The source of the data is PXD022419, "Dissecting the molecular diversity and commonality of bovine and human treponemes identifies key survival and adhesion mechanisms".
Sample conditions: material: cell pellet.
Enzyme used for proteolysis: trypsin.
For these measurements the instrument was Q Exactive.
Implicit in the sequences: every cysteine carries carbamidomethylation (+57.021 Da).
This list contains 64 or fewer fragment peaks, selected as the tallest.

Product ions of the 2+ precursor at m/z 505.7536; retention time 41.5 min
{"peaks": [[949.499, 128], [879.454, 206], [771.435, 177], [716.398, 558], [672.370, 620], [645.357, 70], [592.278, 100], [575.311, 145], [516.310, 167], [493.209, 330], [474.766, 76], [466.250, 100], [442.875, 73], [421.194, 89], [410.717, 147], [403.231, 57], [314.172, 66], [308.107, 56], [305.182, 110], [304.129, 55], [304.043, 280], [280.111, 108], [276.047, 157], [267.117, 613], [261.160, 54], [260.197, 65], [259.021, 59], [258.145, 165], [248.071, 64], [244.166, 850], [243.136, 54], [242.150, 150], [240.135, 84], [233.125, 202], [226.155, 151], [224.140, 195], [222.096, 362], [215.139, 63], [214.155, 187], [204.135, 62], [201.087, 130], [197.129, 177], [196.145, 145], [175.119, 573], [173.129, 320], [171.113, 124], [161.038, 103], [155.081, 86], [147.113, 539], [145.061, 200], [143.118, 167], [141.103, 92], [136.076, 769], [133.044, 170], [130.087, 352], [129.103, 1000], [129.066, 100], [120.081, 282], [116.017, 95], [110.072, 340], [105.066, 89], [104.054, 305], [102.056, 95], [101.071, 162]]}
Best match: MYAEIIDR
Match confidence: very strong, 99%
Molecular formula: C44H71N11O14S | Mass error: +2.4 ppm | Share of listed intensity explained: 25% | Backbone bonds with an ion: 6 of 7 | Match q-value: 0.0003 | Protein: Transcription-repair-coupling factor (mfd, A0A0B7H1N6) | Position in protein: 1055-1062 | Neutral mass: 1009.493 Da
Fragment ions: 175.119 y(1) | 403.231 y(3) | 516.310 y(4) | 645.357 y(5) | 716.398 y(6) | 879.454 y(7) | 314.172 y(5)-H2O++ | 267.117 a(2) | 102.056 imm E | 104.054 imm M | 136.076 imm Y